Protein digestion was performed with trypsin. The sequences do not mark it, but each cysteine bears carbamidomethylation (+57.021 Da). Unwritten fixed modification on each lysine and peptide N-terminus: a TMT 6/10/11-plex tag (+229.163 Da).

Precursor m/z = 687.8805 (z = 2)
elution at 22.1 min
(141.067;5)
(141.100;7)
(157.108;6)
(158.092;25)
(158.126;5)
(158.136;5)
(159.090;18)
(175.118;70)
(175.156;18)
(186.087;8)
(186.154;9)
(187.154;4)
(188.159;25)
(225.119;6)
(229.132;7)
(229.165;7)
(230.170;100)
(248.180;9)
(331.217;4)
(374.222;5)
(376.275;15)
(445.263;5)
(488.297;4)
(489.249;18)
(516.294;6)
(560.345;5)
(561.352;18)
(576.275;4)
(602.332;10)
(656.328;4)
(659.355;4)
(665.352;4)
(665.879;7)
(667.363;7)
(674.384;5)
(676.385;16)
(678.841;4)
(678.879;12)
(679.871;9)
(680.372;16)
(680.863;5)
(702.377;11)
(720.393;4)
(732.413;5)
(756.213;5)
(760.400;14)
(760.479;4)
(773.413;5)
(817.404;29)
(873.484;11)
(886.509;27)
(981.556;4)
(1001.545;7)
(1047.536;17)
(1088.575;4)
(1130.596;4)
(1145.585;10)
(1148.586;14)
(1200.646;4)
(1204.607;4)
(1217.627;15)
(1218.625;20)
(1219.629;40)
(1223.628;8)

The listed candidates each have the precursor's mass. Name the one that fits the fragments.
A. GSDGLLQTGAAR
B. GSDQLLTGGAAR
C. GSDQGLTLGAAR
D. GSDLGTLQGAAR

Answer: D
Counting the matched b and y ions gives 8 for A, 7 for B, 7 for C and 11 for D.

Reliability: 0.99
Assignments:
175.118: y1
886.509: y9
1088.575: y11
374.222: b2
489.249: b3
602.332: b4
659.355: b5
760.400: b6
873.484: b7
1001.545: b8
1200.646: b11
157.108: y1-H2O
158.092: y1-NH3
229.132: y2-NH3
678.879: prec-H2O++
230.170: intact tag